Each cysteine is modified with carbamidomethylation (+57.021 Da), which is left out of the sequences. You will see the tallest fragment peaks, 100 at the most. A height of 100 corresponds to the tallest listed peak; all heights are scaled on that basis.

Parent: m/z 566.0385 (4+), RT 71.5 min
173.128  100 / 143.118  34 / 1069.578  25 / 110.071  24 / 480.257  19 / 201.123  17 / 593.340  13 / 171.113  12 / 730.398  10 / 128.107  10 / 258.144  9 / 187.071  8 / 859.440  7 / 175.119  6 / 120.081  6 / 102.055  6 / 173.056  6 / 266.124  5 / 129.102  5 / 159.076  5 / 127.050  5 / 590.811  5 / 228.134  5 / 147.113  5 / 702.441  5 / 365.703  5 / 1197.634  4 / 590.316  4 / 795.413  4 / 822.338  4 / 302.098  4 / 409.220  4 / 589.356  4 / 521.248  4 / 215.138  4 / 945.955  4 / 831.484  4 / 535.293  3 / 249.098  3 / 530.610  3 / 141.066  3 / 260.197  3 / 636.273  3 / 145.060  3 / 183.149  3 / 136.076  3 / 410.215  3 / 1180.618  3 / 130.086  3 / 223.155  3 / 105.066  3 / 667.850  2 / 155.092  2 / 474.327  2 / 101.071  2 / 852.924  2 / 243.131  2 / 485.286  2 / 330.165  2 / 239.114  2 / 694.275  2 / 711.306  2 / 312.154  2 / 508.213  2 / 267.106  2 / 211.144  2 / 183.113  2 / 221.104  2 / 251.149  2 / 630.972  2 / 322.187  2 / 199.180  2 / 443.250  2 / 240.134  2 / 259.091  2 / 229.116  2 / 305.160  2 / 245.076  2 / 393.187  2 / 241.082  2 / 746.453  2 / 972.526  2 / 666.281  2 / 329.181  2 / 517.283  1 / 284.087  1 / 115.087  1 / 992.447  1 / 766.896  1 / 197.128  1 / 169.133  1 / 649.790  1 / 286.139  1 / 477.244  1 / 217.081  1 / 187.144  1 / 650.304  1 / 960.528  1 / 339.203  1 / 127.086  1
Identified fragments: 173.13 = a2, 143.12 = internal IG-CO, 1069.58 = y9, 110.07 = immonium H, 480.26 = y4, 201.12 = b2, 593.34 = y5, 171.11 = internal IG, 730.40 = y6, 258.14 = b3, 187.07 = internal GE, 859.44 = y7, 175.12 = y1, 120.08 = immonium F, 102.06 = immonium E, 173.06 = internal DG, 266.12 = internal HQ, 159.08 = internal AS, 590.81 = y10-NH3²⁺, 228.13 = internal GLG, 365.70 = y6²⁺, 1197.63 = y10, 590.32 = y10-H2O²⁺, 795.41 = y14²⁺, 302.10 = internal GED, 409.22 = y3, 945.96 = y17²⁺, 535.29 = y9²⁺, 249.10 = internal EH-H2O, 530.61 = y14³⁺, 141.07 = internal AS-H2O, 145.06 = internal DG-CO, 183.15 = internal PI-CO, 1180.62 = y10-NH3, 223.16 = internal HI-CO, 667.85 = y11²⁺, 101.07 = immonium Q, 852.92 = y15²⁺, 239.11 = internal TH, 267.11 = internal EH, 211.14 = internal PI, 183.11 = b2-H2O, 221.10 = internal TH-H2O, 251.15 = internal HI, 630.97 = y17³⁺, 322.19 = y2, 240.13 = b3-H2O, 305.16 = y2-NH3, 245.08 = internal ED, 393.19 = internal GPTH, 972.53 = y8, 284.09 = internal GED-H2O, 766.90 = y13²⁺, 477.24 = internal PIEH, 217.08 = internal ED-CO, 339.20 = internal QPI
Best match: SIGLGEDGPTHQPIEHIASFR (confident)
Elemental formula: C99H153N29O32 | Precursor mass error: +0.6 ppm | Intensity explained: 79% | Bond coverage: 17 of 20 | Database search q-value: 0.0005 | Peptide ends: one end was not made by the enzyme

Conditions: Species: Arabidopsis thaliana. Experimental condition: genotype: FER-GFP transgenic; treatment: FER-GFP pull-down. Digestion was done with trypsin. Data were collected with HCD fragmentation on Q Exactive Plus.